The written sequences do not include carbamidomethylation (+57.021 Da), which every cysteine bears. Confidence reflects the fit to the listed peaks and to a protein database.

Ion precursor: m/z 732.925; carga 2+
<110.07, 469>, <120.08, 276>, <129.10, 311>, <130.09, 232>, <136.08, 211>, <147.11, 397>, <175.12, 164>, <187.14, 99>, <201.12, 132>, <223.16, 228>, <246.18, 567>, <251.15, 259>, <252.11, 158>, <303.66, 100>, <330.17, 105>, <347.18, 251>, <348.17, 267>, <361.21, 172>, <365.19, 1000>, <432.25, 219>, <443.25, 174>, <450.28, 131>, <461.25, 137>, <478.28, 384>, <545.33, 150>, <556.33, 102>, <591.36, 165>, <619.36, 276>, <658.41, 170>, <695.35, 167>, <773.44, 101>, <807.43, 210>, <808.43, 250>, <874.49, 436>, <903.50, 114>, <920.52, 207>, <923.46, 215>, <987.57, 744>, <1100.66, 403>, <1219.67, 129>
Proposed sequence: LNHLLTDILADVK 99%
Matched intensity: 83% | Measured neutral mass: 1463.835 Da | Order not fixed by the main ion series: L1-N2
Matched peaks: y1 147.11, y2 246.18, y3 361.21, y4 432.25, y5 545.33, y6 658.41, y7 773.44, y8 874.49, y9 987.57, y10 1100.66, y11++ 619.36, b3 365.19, b4 478.28, b5 591.36, b7 807.43, b8 920.52, b11 1219.67, y1-H2O 129.10, y1-NH3 130.09, b3-H2O 347.18, b3-NH3 348.17, b4-NH3 461.25, b8-NH3 903.50, a4 450.28, internal HL-CO 223.16, internal HL 251.15, internal NH 252.11, internal LTD 330.17, internal LLTD 443.25, H immonium 110.07

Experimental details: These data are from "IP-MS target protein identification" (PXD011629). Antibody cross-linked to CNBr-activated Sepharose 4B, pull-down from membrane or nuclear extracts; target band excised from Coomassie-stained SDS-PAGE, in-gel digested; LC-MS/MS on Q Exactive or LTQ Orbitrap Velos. Experimental condition: material: SDS-PAGE gel band of immunoprecipitate; treatment: immunoprecipitation with monoclonal antibody; extract: antibody pull-down, in-gel digest. The peptides result from digestion with trypsin. How were the ions fragmented? By HCD.